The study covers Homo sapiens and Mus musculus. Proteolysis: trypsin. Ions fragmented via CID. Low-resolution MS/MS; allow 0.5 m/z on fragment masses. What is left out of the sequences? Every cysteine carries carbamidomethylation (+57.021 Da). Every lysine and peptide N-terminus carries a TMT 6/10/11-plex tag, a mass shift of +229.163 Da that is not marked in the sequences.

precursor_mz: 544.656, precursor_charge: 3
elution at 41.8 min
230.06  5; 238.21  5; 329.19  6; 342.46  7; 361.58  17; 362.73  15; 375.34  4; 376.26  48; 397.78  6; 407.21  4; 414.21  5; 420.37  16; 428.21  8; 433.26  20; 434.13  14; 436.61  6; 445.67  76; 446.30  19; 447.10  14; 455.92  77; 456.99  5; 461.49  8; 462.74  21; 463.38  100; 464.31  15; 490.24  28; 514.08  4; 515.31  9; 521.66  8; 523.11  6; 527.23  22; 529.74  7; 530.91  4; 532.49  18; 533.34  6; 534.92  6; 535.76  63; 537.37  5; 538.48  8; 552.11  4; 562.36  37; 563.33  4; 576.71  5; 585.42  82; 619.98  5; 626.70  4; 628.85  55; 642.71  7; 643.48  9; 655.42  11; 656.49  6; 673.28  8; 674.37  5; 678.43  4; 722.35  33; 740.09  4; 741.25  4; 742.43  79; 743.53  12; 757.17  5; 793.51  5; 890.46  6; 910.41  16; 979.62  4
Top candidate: AILSQPACVSK
Estimated confidence: secure
Modified residues: only the fixed ones
Molecular formula: C66[13C]8H128N16[15N]2O20S
Theoretical neutral mass: 1630.9482 Da
Matched intensity: 66%
Backbone bonds with an ion: 7 of 10
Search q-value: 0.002
Residues whose order the peaks leave open: A1-I2, L3-Q5
Assignments: 376.26 y1 +K, 463.38 y2 +S, 562.36 y3 +V, 722.35 y4 +C, 361.58 y4^2+, 793.51 y5 +A, 890.46 y6 +P, 445.67 y6^2+, 414.21 b2 +AI, 742.43 b5 +LSQ, 420.37 b6^2+ +P, 910.41 b7 +A, 455.92 b7^2+, 535.76 b8^2+ +C, 585.42 b9^2+ +V, 628.85 b10^2+ +S, 464.31 y2 iso1, 563.33 y3 iso1, 743.53 b5 iso1